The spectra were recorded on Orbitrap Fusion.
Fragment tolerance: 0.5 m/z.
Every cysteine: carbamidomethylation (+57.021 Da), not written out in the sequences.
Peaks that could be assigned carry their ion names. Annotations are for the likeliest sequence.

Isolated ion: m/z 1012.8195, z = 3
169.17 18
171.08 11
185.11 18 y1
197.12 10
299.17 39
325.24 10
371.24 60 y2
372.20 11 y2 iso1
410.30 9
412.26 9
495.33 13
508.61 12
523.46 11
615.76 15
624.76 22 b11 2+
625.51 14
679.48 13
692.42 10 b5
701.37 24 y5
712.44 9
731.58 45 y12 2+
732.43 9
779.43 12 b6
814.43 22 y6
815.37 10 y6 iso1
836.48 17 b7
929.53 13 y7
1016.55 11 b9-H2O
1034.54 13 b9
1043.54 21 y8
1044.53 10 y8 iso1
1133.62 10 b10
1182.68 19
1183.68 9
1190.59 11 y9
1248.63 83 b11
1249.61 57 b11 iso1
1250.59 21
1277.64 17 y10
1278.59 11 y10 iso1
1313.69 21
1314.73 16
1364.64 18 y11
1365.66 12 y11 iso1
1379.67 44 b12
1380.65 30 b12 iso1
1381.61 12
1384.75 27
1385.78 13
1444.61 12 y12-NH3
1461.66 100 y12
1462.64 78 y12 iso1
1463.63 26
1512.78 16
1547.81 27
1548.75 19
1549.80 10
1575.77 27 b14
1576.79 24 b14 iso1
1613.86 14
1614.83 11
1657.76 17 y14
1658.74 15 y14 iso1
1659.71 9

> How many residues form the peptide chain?
It contains 26 residues.

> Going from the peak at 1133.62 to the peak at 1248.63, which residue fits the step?
A difference of 115.01 is observed; it matches aspartate (D), residue mass 115.03.

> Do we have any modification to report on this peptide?
Affirmative: a heavy SILAC label on R1 and a heavy SILAC label on R26.

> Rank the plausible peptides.
R(+10)PLWESGPTVDMPVPSSFNDISQDWR(+10)
Conf.: almost certain, 99%
Lower-ranked matches: nothing close

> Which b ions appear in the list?
b5, b6, b7, b9, b10, b11, b12 and b14.

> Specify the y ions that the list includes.
y1, y2, y5, y6, y7, y8, y9, y10, y11, y12 and y14.

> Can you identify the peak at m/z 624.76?
m/z 624.76 is identified as b11 2+, representing the first 11 residues (RPLWESGPTVD), charge 2+.